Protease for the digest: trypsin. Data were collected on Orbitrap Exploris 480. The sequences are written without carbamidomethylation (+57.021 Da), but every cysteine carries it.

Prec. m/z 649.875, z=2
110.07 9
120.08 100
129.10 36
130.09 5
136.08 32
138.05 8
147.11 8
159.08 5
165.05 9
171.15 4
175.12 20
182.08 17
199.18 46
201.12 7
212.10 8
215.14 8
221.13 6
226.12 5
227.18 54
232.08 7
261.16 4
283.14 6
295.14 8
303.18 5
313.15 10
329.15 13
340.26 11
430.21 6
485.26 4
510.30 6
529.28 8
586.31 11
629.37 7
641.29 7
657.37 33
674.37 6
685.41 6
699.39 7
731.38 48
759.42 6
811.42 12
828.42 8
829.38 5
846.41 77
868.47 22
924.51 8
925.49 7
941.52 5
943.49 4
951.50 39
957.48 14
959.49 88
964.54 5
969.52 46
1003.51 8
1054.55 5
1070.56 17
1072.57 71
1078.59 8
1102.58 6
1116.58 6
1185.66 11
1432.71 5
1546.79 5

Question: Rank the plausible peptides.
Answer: ILILDGNSLANR (99%)

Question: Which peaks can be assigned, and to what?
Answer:
175.12 → y_1
731.38 → y_7
846.41 → y_8
959.49 → y_9
1072.57 → y_10
1185.66 → y_11
227.18 → b_2
340.26 → b_3
829.38 → y_8-NH3
199.18 → a_2
201.12 → internal SL

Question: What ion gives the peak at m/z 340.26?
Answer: The signal at m/z 340.26 is annotated b_3: the first 3 residues (ILI), charge 1+.

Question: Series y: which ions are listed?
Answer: y1, y7, y8, y9, y10 and y11.

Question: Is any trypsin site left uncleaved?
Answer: No missed sites.

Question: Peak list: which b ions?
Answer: b2 and b3.